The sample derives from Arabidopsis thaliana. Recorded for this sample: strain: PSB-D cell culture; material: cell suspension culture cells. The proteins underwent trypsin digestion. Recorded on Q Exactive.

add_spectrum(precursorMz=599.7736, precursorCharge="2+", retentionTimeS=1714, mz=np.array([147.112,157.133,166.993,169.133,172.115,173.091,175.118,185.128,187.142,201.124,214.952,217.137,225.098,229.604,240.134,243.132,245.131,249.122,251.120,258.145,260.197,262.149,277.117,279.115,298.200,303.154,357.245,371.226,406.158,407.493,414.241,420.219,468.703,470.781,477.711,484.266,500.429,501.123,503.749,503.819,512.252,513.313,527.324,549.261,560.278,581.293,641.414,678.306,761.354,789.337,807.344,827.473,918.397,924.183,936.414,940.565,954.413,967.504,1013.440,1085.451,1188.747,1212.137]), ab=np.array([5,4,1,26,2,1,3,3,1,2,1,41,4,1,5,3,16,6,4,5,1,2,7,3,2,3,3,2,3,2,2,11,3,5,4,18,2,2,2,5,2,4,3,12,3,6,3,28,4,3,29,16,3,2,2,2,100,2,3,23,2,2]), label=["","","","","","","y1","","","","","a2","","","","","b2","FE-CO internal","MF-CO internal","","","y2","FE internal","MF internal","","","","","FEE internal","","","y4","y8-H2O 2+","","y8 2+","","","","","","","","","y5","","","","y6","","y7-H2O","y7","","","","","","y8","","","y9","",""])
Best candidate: IMFEEEGTSR
Est. probability: 0.99
Modified residues: none; Molecular formula: C50H79N13O19S; Error: -0.8 ppm; Explained intensity: 64%; Cleavages seen: 8 of 9; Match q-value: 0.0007; Measured neutral mass: 1197.533 Da